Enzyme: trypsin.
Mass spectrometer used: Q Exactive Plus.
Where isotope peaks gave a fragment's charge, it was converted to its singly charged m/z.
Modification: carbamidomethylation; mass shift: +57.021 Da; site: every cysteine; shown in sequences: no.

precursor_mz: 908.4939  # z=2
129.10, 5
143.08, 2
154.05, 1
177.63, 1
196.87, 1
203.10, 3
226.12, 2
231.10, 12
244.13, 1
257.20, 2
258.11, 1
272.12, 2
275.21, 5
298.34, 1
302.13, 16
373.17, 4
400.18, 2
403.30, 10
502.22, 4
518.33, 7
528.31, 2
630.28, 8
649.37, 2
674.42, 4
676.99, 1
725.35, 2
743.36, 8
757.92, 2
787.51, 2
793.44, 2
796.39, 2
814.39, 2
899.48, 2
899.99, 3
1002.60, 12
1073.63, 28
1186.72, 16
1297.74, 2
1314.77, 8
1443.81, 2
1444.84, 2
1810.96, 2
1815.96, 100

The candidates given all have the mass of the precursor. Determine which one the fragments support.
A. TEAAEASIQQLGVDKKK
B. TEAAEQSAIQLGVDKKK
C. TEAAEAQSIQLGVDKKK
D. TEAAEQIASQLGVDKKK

D, which is TEAAEQIASQLGVDKKK.

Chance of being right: 99%
Annotated peaks:
ion	m/z
y1-H2O	129.10
int AA	143.08
a2	203.10
b2	231.10
int DK	244.13
y2-H2O	257.20
int EQ	258.11
int EAA	272.12
y2	275.21
b3	302.13
b4	373.17
int AAEQ	400.18
y3	403.30
b5	502.22
y4	518.33
y10-H2O²⁺	528.31
b6	630.28
y12-NH3²⁺	649.37
y6	674.42
b7-H2O	725.35
b7	743.36
y14²⁺	757.92
y7	787.51
y15²⁺	793.44
b8-H2O	796.39
b8	814.39
prec-H2O²⁺	899.48
prec-NH3²⁺	899.99
y9	1002.60
y10	1073.63
y11	1186.72
y12-NH3	1297.74
y12	1314.77
y13	1443.81